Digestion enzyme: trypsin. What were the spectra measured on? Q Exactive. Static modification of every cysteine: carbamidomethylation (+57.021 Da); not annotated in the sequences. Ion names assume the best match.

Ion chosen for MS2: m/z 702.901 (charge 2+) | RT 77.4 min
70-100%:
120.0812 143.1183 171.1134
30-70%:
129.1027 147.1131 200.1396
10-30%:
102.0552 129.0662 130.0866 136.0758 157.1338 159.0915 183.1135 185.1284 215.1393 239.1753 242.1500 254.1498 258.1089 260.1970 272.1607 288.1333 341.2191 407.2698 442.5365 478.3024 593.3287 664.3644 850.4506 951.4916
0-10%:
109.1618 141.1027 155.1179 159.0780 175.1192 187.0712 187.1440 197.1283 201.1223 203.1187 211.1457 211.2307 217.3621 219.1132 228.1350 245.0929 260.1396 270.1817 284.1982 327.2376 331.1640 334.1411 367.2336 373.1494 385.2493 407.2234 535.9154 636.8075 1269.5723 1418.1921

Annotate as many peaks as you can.
b2 (171.11); immonium F (120.08); a2 (143.12); y1 (147.11); y1-H2O (129.10); int ALG (242.15); y4 (478.30); immonium W (159.09); y1-NH3 (130.09); y6 (664.36); int AL-CO (157.13); b4 (341.22); y2 (260.20); int ADA (258.11); y7 (850.45); int TW (288.13); int GLT (272.16); y8 (951.49); y3 (407.27); int LT (215.14); y5 (593.33); int AL (185.13); int GLT-H2O (254.15); int LT-CO (187.14); int DAF (334.14); int WAD (373.15); int AD (187.07); int LT-H2O (197.13); b3 (284.20); int AD-CO (159.08); int AF (219.11); int TW-CO (260.14)

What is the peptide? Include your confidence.
VALGLTWADAFLK - high, 99%

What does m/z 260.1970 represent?
The peak at m/z 260.1970 comes from y2, that is, the last 2 residues (LK), charge 1+.

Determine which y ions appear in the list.
y1, y2, y3, y4, y5, y6, y7 and y8.

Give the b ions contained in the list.
b2, b3 and b4.

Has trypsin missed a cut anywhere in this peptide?
There are none.